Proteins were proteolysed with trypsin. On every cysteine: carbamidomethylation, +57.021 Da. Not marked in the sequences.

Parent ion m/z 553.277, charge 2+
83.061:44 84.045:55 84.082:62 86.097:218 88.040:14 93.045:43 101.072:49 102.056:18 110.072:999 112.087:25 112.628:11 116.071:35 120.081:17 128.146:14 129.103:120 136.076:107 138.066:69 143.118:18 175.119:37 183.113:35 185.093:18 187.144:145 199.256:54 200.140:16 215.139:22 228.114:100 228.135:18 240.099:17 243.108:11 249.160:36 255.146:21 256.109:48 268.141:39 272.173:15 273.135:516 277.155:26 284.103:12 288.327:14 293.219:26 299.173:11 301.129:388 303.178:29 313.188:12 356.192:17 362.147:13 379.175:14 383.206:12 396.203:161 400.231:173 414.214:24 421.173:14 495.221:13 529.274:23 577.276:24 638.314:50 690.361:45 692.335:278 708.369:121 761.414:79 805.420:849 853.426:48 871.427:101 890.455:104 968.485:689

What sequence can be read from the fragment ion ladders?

The 2+ precursor ion, m/z 553.277, has neutral mass 1104.539 Da.

y ladder, read from the C-terminal end, beginning with water plus a proton (19.018):
y1 116.071: +97.053 = P
y2 272.173: +156.102 = R
y3 400.231: +128.058 = Q
y4 529.274: +129.043 = E
y5 692.335: +163.061 = Y
y6 805.420: +113.085 = L/I
y7 968.485: +163.065 = Y
Spacing between the final y ion and MH+: 137.06 = H

The b ladder begins at 1.007 (a proton) and is read from the N-terminus:
b2 301.129: +300.122 = a gap that could be H + Y, or N + W
b3 414.214: +113.085 = L/I
b4 577.276: +163.062 = Y

The matched peptide is HYLYEQRP, calculated mass 1104.535 Da. Telling L from I takes more than these masses.

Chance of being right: 99%
Interpreted peaks:
y1+ +P: 116.071
y2+ +R: 272.173
y3+ +Q: 400.231
y4+ +E: 529.274
y5+ +Y: 692.335
y6+ +L: 805.420
y7+ +Y: 968.485
b2+ +HY: 301.129
b3+ +L: 414.214
b4+ +Y: 577.276
y2-NH3+: 255.146
y3-NH3+: 383.206
b3-H2O+: 396.203
a2+: 273.135
int YL-CO: 249.160
int YL: 277.155
int YEQ: 421.173
E-H2O immonium: 84.045
L/I immonium: 86.097
Q immonium: 101.072
E immonium: 102.056
H immonium: 110.072
R-NH3 immonium: 112.087
Y immonium: 136.076